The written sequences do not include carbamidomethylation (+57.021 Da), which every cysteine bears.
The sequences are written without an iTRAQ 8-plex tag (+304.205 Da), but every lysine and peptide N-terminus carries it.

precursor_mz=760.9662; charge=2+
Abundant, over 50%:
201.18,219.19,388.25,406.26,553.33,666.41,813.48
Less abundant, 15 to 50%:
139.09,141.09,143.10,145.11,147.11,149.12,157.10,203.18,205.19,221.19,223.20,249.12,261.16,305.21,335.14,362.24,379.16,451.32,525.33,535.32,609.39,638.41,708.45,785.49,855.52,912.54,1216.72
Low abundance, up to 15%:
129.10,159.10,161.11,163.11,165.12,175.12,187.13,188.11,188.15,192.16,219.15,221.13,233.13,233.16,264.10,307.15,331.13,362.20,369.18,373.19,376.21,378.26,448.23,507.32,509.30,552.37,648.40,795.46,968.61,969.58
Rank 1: TFLFVGTK (very strong)
Elemental formula: C59[13C]14H117N15[15N]2O17 | Calculated monoisotopic mass: 1519.9224 Da | Matched intensity: 40% | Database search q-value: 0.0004 | Protein match: Small ribosomal subunit protein uS2c (rps2, A0T0E0) | Protein positions: 66-73 | Measured neutral mass: 1519.918 Da
Peak labels: whole tag 305.21 | a1 378.26 | b1 406.26 | y1 451.32 | a2 525.33 | b2-H2O 535.32 | b2 553.33 | y3 609.39 | a3 638.41 | b3-H2O 648.40 | b3 666.41 | y4 708.45 | a4 785.49 | b4 813.48 | y5 855.52 | b5 912.54 | y6 968.61

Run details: Organism: Phaeodactylum tricornutum. Sample details: material: cells. The peptides result from digestion with trypsin. MS/MS acquired on LTQ Orbitrap Velos.